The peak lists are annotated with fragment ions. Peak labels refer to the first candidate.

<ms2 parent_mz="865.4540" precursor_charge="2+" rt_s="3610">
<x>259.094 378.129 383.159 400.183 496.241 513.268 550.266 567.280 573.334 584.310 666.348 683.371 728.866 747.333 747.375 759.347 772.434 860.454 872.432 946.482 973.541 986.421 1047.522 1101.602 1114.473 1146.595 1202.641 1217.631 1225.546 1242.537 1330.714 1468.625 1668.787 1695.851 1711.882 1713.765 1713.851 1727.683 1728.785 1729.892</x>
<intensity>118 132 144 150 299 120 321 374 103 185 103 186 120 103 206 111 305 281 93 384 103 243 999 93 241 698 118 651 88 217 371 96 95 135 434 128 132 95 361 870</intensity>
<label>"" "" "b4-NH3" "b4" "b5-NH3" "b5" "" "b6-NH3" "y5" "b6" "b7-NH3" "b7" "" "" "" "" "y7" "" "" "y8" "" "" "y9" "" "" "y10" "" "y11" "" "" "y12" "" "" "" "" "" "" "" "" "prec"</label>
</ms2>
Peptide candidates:
* QDGVLAVTC(+71.04)AQEGVIR 90%
Chemical formula: C72H124N22O25S; Explained intensity: 59%; Backbone bonds with an ion: 7 of 15; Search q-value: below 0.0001; Taxon: Homo sapiens

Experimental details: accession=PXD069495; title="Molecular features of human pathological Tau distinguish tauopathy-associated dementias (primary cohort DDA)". Sample: Homo sapiens. Experimental condition: material: cerebral cortex; clinical group: Alzheimer disease; extract: sarkosyl-insoluble fraction. Protein digestion was performed with trypsin. Mass spectrometer used: timsTOF Pro.